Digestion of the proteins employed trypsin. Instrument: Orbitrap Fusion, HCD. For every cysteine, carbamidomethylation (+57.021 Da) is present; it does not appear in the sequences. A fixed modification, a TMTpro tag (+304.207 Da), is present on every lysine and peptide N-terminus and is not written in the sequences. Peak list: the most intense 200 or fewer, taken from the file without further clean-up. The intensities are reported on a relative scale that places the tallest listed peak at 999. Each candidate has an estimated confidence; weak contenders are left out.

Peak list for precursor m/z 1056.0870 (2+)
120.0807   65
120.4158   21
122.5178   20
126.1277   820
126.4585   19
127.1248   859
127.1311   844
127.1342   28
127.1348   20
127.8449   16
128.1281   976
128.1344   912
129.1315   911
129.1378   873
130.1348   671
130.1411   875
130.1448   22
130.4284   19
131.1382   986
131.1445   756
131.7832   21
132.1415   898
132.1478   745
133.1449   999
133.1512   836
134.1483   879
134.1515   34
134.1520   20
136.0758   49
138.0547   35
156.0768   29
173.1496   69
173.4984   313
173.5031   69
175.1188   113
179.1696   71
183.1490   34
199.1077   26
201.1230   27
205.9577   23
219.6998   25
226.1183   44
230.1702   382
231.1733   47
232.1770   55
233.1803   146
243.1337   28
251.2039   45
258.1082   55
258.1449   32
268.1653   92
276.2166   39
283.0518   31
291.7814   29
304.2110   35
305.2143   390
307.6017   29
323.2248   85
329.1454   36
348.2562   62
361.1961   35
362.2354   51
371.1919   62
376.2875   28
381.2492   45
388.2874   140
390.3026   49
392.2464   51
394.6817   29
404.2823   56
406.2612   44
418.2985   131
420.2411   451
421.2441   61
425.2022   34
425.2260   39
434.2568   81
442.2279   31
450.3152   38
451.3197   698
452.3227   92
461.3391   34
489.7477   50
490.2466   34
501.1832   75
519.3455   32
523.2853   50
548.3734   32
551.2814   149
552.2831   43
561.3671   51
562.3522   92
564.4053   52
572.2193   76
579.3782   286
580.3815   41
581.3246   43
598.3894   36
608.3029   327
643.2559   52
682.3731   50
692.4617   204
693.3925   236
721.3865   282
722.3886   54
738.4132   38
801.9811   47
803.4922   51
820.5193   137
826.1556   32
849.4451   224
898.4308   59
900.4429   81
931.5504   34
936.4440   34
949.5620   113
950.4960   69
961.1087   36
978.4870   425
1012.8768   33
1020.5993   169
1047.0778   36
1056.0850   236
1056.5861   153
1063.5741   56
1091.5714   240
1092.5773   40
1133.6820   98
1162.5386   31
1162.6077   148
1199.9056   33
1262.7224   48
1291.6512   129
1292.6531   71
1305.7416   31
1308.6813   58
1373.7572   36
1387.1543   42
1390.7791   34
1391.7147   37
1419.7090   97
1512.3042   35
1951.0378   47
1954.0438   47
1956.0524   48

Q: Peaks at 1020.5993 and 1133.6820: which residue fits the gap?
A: Taking the difference yields 113.0827, in agreement with leucine or isoleucine (L/I), residue mass 113.0841.

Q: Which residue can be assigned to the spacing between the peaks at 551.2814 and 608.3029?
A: The step is 57.0215; glycine (G) has residue mass 57.0215 and matches it.

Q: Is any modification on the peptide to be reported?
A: None.

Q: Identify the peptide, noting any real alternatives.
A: DMGIQELAEQLQK, probability 0.99

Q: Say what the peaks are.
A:
mz,ion
126.13,reporter ion
127.12,reporter ion
127.13,reporter ion
127.13,reporter ion
127.13,reporter ion
128.13,reporter ion
128.13,reporter ion
129.13,reporter ion
129.14,reporter ion
130.13,reporter ion
130.14,reporter ion
130.14,reporter ion
131.14,reporter ion
131.14,reporter ion
132.14,reporter ion
132.15,reporter ion
133.14,reporter ion
133.15,reporter ion
134.15,reporter ion
134.15,reporter ion
134.15,reporter ion
243.13,EL internal
258.11,QE internal
305.21,whole tag
329.15,AEQ internal
371.19,IQE internal
392.25,a1
420.24,b1
421.24,b1 isotope
442.23,QELA internal
451.32,y1
452.32,y1 isotope
523.29,a2
551.28,b2
552.28,b2 isotope
561.37,y2-H2O
562.35,y2-NH3
579.38,y2
580.38,y2 isotope
608.30,b3
692.46,y3
693.39,a4
721.39,b4
722.39,b4 isotope
803.49,y4-NH3
820.52,y4
849.45,b5
931.55,y5-H2O
949.56,y5
950.50,a6
978.49,b6
1020.60,y6
1047.08,precursor-H2O^2+
1056.09,precursor^2+
1056.59,precursor^2+ isotope
1063.57,a7
1091.57,b7
1092.58,b7 isotope
1133.68,y7
1162.61,b8
1262.72,y8
1291.65,b9
1292.65,b9 isotope
1373.76,y9-NH3
1390.78,y9
1391.71,a10
1419.71,b10

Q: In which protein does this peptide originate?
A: Apoptosis-associated speck-like protein containing a CARD (Pycard, Q8CHK8), residues 75 to 87.

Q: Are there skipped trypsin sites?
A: It has none.